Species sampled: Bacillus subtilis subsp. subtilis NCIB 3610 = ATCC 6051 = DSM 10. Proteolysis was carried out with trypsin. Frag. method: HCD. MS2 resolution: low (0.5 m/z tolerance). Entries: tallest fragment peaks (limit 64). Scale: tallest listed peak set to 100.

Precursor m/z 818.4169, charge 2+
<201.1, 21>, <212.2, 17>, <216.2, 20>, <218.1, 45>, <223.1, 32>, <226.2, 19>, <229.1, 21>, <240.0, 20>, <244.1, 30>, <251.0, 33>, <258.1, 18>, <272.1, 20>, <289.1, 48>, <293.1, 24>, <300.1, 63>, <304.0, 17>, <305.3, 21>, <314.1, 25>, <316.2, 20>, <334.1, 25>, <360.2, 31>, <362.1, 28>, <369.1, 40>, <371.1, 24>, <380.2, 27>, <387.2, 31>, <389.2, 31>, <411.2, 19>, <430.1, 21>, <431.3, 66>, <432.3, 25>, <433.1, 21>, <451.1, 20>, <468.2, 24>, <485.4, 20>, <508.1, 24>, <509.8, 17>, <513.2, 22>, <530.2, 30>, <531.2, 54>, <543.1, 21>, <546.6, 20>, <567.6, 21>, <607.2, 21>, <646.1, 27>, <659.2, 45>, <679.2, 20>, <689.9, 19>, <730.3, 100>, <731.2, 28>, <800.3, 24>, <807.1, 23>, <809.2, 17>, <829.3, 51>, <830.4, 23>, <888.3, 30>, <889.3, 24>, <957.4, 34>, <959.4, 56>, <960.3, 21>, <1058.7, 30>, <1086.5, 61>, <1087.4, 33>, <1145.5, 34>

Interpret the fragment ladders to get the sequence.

The 2+ precursor ion, m/z 818.4169, has neutral mass 1634.819 Da.

y series, C-terminal end first, starting from the mass of water plus a proton (19.018):
y2 218.1: +199.1 = a gap, perhaps A + K/Q
y3 289.1: +71.0 = A
y4 360.2: +71.1 = A
y5 431.3: +71.1 = A
y6 530.2: +98.9 = V
y7 659.2: +129.0 = E
y8 730.3: +71.1 = A
y9 829.3: +99.0 = V
y10 957.4: +128.1 = K/Q
y11 1086.5: +129.1 = E
From the final y ion to the full peptide (MH+): 549.3 = an unread stretch

With a proton (1.007) as the starting point, the b ladder from the N-terminus reads:
b? 300.1: +299.1 = a gap, perhaps L/I + W
b? 387.2: +87.1 = S
b? 679.2: +292.0 = a gap, perhaps E + Y
b? 807.1: +127.9 = K/Q

Between the cleavages of b 387.2 and y 1086.5, by the precursor mass: 163.1 = Y

Result: [gap 299.1]SYE(K/Q)VAEVAAA[gap 199.1], incomplete where a mass is shown.

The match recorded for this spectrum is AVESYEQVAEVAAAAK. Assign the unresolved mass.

The gap of 299.1 is AVE, calculated 299.148.
The gap of 199.1 is AK, calculated 199.132.
The whole peptide comes to 1634.815 Da, against 1634.819 measured.

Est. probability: 99%
Peaks accounted for: {"218.1": "y2", "289.1": "y3", "360.2": "y4", "431.3": "y5", "530.2": "y6", "659.2": "y7", "730.3": "y8", "829.3": "y9", "957.4": "y10", "1086.5": "y11", "300.1": "b3", "387.2": "b4", "679.2": "b6", "807.1": "b7", "201.1": "y2-17", "513.2": "y6-17", "369.1": "b4-18", "888.3": "b8-18", "959.4": "b9-18", "272.1": "a3 or y3-17", "809.2": "parent-18^2", "432.3": "y5+i", "731.2": "y8+i", "830.4": "y9+i", "1087.4": "y11+i"}